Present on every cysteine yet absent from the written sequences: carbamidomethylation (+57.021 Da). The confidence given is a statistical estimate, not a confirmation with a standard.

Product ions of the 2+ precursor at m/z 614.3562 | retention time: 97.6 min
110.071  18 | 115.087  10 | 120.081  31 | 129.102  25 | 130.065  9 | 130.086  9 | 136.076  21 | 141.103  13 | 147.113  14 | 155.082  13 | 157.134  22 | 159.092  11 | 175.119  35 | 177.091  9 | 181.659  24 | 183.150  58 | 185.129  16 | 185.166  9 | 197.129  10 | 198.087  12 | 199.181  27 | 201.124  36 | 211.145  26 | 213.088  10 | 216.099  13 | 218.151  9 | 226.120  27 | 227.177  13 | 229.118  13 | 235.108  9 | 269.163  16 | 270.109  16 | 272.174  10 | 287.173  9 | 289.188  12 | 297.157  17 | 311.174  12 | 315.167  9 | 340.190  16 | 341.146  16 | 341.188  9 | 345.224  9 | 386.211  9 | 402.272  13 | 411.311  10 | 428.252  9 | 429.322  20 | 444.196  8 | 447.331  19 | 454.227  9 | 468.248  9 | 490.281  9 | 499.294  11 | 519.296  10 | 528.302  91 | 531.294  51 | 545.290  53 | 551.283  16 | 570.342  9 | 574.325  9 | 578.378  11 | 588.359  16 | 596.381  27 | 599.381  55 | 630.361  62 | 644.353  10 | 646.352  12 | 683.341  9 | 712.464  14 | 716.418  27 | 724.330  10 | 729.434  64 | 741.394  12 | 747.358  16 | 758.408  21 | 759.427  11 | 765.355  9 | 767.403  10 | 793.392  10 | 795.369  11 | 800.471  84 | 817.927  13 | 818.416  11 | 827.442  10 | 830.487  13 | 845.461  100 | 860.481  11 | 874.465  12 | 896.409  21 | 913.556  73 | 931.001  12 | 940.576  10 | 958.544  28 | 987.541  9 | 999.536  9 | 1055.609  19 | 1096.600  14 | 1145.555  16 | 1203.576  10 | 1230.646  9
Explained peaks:
175.12: y1
198.09: b3-H2O
216.10: b3
287.17: a4
297.16: b4-H2O
315.17: b4
345.22: y3
428.25: b5
499.29: b6
531.29: y5
630.36: y6
729.43: y7
800.47: y8
913.56: y9
Peptide: AGSVLAVVGELGR
Certainty: firm, 99%
Formula: C53H94N16O17
Theoretical neutral mass: 1226.6983 Da
Cleavages seen: 8 of 12
Species: Mycobacterium tuberculosis
Precursor neutral mass: 1226.698 Da
Looks chimeric with: ILAPAHLPQEQSQRPGHIPGAINVPWSR (5+), giving b2 227.18, y4 545.29, y5 644.35, y9 999.54, y10 1096.60

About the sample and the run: Organism of origin: Mycobacterium tuberculosis H37Rv. enzyme=trypsin. Instrument of acquisition: Orbitrap Eclipse.